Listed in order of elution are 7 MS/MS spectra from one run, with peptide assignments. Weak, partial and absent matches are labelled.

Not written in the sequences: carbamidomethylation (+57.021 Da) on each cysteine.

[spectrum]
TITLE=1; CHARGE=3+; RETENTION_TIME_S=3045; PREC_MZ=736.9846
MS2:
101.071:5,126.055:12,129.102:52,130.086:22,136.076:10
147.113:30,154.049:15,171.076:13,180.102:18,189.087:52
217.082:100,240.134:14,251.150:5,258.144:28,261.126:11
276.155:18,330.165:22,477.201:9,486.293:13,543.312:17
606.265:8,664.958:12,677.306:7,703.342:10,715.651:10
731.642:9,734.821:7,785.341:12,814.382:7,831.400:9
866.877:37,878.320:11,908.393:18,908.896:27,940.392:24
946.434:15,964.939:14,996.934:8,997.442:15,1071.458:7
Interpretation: SEIM[Oxidation]YTDEKQDQCGPLEK and a sodium ion in place of a proton (+21.982 Da), position not fixed by the fragments
ID confidence: fairly high, 90%
Measured neutral mass: 2207.932 Da
Matched peaks: 101.071: imm Q | 129.102: y1-H2O | 130.086: y1-NH3 | 136.076: imm Y | 147.113: y1 | 189.087: a2 | 217.082: b2 | 258.144: y2-H2O | 261.126: internal IM[Oxidation] | 276.155: y2 | 330.165: b3 | 477.201: b4 | 486.293: y4 | 543.312: y5 | 664.958: y16³⁺ | 677.306: y11²⁺ | 703.342: y6 | 715.651: precursor-CH4SO³⁺ | 734.821: y12²⁺ | 785.341: y13²⁺ | 814.382: y7-NH3 | 831.400: y7 | 866.877: y14²⁺ | 908.393: y15-CH4SO²⁺ | 908.896: y15-CH4SO²⁺ isotope | 940.392: y15²⁺ | 946.434: y8 | 964.939: y16-CH4SO²⁺ | 996.934: y16²⁺ | 997.442: y16²⁺ isotope | 1071.458: b9-CH4SO

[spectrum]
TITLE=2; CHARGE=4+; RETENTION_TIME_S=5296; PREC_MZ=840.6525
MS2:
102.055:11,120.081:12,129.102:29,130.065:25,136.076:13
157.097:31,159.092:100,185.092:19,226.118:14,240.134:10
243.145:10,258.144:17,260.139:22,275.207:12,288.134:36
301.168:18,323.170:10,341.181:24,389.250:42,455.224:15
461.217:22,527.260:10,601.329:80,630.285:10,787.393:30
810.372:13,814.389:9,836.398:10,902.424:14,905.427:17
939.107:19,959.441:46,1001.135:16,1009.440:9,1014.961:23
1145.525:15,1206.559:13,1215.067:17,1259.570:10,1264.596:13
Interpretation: VGTTWTWVGTNKPLTEEAENWGDGEPN[Deamidated]NKK
ID confidence: medium, 65%
Also possible: VGTTWTWVGTNKPLTEEAENWGDGEPNN[Deamidated]KK (very low, 30%)
The peaks do not settle the modification site.
Measured neutral mass: 3358.581 Da
Matched peaks (top candidate): 102.055: imm E | 129.102: a2 | 157.097: b2 | 159.092: imm W | 240.134: b3-H2O | 243.145: internal NK | 258.144: b3 | 260.139: internal TW-CO | 275.207: y2 | 288.134: internal TW | 301.168: y5²⁺ | 341.181: b4-H2O | 389.250: y3 | 455.224: internal PN[Deamidated]NK | 527.260: b5-H2O | 601.329: y5 | 630.285: y11²⁺ | 787.393: y7 | 810.372: y22³⁺ | 814.389: b7-H2O | 836.398: precursor-NH3⁴⁺ | 902.424: y8 | 905.427: y24³⁺ | 939.107: y25³⁺ | 959.441: y9 | 1001.135: y26³⁺ | 1014.961: y18²⁺ | 1145.525: y10 | 1206.559: y22-NH3²⁺ | 1215.067: y22²⁺ | 1259.570: y11 | 1264.596: y23²⁺

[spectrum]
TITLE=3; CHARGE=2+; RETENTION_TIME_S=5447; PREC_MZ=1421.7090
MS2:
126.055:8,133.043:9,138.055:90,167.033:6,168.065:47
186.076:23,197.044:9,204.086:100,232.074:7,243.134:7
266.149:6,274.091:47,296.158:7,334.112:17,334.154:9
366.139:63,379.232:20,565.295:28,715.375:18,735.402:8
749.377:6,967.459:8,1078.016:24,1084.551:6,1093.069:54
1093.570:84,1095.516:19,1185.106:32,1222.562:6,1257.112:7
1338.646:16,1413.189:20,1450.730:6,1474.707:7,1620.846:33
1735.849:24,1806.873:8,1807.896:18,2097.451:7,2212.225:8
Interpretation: EIACPSPPAIAN[Deamidated]GIILEQHDTYIYR
ID confidence: fairly high, 90%
Modified residues: deamidation on N12; Elemental formula: C127H196N32O40S; Measured neutral mass: 2841.403 Da
Matched peaks: 133.043: imm C(cam) | 243.134: b2 | 266.149: internal PPA | 296.158: b3-H2O | 379.232: internal PPAI | 565.295: internal PPAIAN[Deamidated] | 715.375: y5 | 967.459: y7 | 1084.551: y19-NH3²⁺ | 1093.069: y19²⁺ | 1093.570: y19²⁺ isotope | 1095.516: y8 | 1185.106: y21²⁺ | 1222.562: b12 | 1413.189: precursor-NH3²⁺ | 1450.730: y11 | 1620.846: y13 | 1735.849: y14 | 1806.873: y15

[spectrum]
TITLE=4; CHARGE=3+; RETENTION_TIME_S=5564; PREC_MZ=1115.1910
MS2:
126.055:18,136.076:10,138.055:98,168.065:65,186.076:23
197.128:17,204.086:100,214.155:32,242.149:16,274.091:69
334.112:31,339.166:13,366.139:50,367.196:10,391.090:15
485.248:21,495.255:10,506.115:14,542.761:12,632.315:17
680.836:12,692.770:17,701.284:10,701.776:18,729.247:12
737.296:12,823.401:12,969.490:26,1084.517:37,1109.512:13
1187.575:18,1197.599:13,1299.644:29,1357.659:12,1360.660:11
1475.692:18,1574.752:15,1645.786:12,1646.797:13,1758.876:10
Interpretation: QLNCDDPETEQAALLAVDYIN[Deamidated]SHIHQGYK
ID confidence: fairly high, 90%
Modified residues: deamidation on N21; Elemental formula: C144H219N39O51S; Measured neutral mass: 3342.551 Da
Matched peaks: 136.076: imm Y | 214.155: a2 | 242.149: b2 | 339.166: b3-NH3 | 367.196: y3 | 391.090: internal CDD | 485.248: y8²⁺ | 495.255: y4 | 542.761: y9²⁺ | 632.315: y5 | 680.836: y11²⁺ | 729.247: b6-NH3 | 823.401: y14²⁺ | 969.490: y8 | 1084.517: y9 | 1109.512: precursor-NH3³⁺ | 1197.599: y10 | 1299.644: y23²⁺ | 1360.660: y11 | 1475.692: y12 | 1574.752: y13 | 1645.786: y14 | 1646.797: y14 isotope | 1758.876: y15

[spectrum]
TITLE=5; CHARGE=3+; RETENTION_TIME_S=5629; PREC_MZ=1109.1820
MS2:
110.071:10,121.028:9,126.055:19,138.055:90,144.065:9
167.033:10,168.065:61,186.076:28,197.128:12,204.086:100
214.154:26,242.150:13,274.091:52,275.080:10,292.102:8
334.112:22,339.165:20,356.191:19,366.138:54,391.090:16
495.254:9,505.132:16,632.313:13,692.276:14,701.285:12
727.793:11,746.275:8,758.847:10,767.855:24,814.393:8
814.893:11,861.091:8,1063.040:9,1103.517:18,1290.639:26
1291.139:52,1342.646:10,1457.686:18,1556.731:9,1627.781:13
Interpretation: QLNCDDPETEQAALLAVDYIN[Ammonia-loss]SHIHQGYK
ID confidence: very low, 35%
Also possible: something unlisted (medium, 65%)
Measured neutral mass: 3324.524 Da
Matched peaks: 110.071: imm H | 214.154: a2 | 242.150: b2 | 339.165: b3-NH3 | 356.191: b3 | 391.090: internal CDD | 495.254: y4 | 505.132: internal NCDD | 632.313: y5 | 746.275: b6 | 814.393: y14²⁺ | 814.893: y14²⁺ isotope | 1103.517: precursor-NH3³⁺ | 1290.639: y23²⁺ | 1291.139: y23²⁺ isotope | 1342.646: y11 | 1457.686: y12 | 1556.731: y13 | 1627.781: y14

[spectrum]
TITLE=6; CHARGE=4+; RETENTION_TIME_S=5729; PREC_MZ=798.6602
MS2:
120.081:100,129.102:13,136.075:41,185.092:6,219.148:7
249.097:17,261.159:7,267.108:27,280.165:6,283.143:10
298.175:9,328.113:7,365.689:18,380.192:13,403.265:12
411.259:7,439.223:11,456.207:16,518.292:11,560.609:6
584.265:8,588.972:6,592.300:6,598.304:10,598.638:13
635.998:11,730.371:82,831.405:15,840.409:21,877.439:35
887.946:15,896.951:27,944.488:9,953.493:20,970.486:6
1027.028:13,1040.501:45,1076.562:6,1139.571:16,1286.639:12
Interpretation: EHIGHVW[Dioxidation]FTKDPSIILFVYFPDDKQK
ID confidence: very low, 30%
Also possible: something unlisted (medium, 70%)
Measured neutral mass: 3190.612 Da
Matched peaks: 120.081: imm F | 129.102: y1-H2O | 136.075: imm Y | 185.092: internal PS | 249.097: b2-H2O | 261.159: internal LF | 267.108: b2 | 280.165: internal PSI-H2O | 298.175: internal PSI | 328.113: internal PDD | 365.689: y6²⁺ | 380.192: b3 | 403.265: y3 | 411.259: internal PSII | 439.223: y7²⁺ | 456.207: internal PDDK | 518.292: y4 | 560.609: b14³⁺ | 584.265: internal PDDKQ | 598.304: b15³⁺ | 598.638: b15³⁺ isotope | 635.998: b16³⁺ | 730.371: y6 | 831.405: b14-H2O²⁺ | 840.409: b14²⁺ | 877.439: y7 | 887.946: b15-H2O²⁺ | 896.951: b15²⁺ | 944.488: b16-H2O²⁺ | 953.493: b16²⁺ | 1027.028: b17²⁺ | 1040.501: y8 | 1076.562: b18²⁺ | 1139.571: y9 | 1286.639: y10

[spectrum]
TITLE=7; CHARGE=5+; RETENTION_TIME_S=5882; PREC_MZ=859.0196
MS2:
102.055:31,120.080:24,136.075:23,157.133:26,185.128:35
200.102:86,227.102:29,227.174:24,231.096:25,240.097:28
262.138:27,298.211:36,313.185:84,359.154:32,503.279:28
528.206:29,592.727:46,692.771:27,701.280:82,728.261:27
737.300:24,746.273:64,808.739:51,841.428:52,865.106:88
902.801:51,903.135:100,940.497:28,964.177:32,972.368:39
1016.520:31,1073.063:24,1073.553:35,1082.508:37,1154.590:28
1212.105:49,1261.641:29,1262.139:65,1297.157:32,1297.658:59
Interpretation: QLNCDDPETEQAALLAVDYINSHIHQGYKHVLN[Deamidated]QIDK
ID confidence: low, 45%
Also possible: QLNCDDPETEQAALLAVDYIN[Deamidated]SHIHQGYKHVLNQIDK (very low, 25%); QLNCDDPETEQAALLAVDYINSHIHQ[Deamidated]GYKHVLNQIDK (very low, 10%); something unlisted (very low, 20%)
The peaks do not settle the modification site.
Measured neutral mass: 4290.062 Da
Matched peaks (top candidate): 102.055: imm E | 136.075: imm Y | 157.133: internal AL-CO | 185.128: internal AL | 200.102: internal QA | 227.102: internal PE | 227.174: internal LL | 231.096: internal ET | 262.138: y2 | 298.211: internal ALL | 359.154: internal TEQ | 503.279: y4 | 728.261: b6-H2O | 746.273: b6 | 841.428: y21³⁺ | 865.106: y22³⁺ | 902.801: y23³⁺ | 903.135: y23³⁺ isotope | 940.497: y24³⁺ | 964.177: y25³⁺ | 972.368: b8 | 1016.520: y17²⁺ | 1073.063: y18²⁺ | 1073.553: y28³⁺ | 1154.590: y19²⁺ | 1212.105: y20²⁺ | 1261.641: y21²⁺ | 1262.139: y21²⁺ isotope | 1297.157: y22²⁺ | 1297.658: y22²⁺ isotope

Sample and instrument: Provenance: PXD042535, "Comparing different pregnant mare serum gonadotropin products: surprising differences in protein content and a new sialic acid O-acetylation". Source organism: Equus caballus. The study compares the protein composition and the site-specific N-glycosylation of four commercial pregnant mare serum gonadotropin (equine chorionic gonadotropin) products by proteomics. Each product is one run, analysed for protein identification and glycopeptides. The sample: material: pregnant mare serum gonadotropin product; product: company D. For digestion, trypsin was used. The experiment used Q Exactive as its mass spectrometer.